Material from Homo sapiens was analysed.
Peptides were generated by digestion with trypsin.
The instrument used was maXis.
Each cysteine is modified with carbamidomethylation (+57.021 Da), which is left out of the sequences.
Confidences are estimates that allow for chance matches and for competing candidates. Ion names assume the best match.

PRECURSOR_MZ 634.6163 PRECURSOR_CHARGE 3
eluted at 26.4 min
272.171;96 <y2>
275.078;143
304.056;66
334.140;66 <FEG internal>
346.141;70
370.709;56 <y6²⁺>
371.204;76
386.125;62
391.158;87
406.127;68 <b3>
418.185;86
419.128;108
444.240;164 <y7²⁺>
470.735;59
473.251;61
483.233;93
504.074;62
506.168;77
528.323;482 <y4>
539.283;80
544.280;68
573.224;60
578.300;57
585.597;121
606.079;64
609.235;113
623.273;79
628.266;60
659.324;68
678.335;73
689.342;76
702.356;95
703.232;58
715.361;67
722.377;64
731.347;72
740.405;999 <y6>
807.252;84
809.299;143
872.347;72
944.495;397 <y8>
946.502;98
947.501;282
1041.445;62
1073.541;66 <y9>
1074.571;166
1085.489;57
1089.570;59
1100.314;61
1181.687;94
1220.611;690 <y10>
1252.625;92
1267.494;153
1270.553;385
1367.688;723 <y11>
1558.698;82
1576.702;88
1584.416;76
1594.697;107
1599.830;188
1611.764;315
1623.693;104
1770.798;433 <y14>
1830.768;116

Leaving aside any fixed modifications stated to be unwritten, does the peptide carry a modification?
Nope.

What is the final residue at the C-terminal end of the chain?
Arginine, written R.

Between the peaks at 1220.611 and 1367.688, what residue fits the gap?
It works out to 147.077, which fits phenylalanine (F) (residue mass 147.068).

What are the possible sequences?
MCNEFFEGFPDKQPR 99%

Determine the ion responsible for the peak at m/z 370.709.
At m/z 370.709 the ion is y6²⁺, which denotes the last 6 residues (PDKQPR), charge 2+.

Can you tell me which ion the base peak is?
What appears at m/z 740.405 is y6, namely the last 6 residues (PDKQPR), charge 1+.

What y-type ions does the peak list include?
y2, y4, y6, y7, y8, y9, y10, y11 and y14.